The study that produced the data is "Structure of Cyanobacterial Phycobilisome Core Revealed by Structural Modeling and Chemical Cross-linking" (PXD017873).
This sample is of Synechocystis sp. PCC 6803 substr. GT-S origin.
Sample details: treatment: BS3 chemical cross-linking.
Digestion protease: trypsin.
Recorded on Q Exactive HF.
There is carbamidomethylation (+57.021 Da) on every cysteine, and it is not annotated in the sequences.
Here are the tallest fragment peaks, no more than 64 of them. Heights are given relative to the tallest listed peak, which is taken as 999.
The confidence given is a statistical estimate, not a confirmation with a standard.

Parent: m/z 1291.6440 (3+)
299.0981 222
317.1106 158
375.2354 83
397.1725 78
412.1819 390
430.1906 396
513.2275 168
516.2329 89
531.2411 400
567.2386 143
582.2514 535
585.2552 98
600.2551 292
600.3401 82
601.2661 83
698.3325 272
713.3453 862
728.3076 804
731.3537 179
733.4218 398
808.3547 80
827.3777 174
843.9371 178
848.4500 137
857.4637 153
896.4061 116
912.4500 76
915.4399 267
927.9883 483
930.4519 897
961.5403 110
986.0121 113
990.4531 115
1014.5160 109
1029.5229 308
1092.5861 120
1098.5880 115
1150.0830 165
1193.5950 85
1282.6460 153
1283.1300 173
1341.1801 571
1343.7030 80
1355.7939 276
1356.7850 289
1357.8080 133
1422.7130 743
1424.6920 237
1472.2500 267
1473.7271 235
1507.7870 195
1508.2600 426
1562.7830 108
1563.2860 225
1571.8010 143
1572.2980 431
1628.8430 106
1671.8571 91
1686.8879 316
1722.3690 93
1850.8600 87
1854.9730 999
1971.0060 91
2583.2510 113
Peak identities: y3 +LSR (375.2354), y7 (733.4218), y8 +D (848.4500), y9 +L (961.5403), y10 +H (1098.5880), y16 (1686.8879), y16^2 (843.9371), y18 +PA (1854.9730), y18^2 (927.9883), y21^2 +LTD (1092.5861), y22^2 +D (1150.0830), y26^2 (1341.1801), y27^2 +Y (1422.7130), y28^2 +V (1472.2500), y29^2 +A (1507.7870), y30^2 +Q (1571.8010), y32^2 +SI (1671.8571), y33^2 +T (1722.3690), b3 +(carb)-EGS (317.1106), b4 +I (430.1906), b5 +T (531.2411), b7 +SI (731.3537), b9 +QA (930.4519), b10 +V (1029.5229), y25-18^2 (1282.6460), y25-17^2 (1283.1300), y30-18^2 (1562.7830), y30-17^2 (1563.2860), b3-18 (299.0981), b4-18 (412.1819), b5-18 (513.2275), b6-18 (600.2551), b7-18 (713.3453), b9-18 (912.4500), y30^2+i (1572.2980)
First choice: (carb)-EGSITSIQAVYVPADDLTDPAPATTFAHLDGTTVLSR (toss-up)
Neutral mass: 3871.910 Da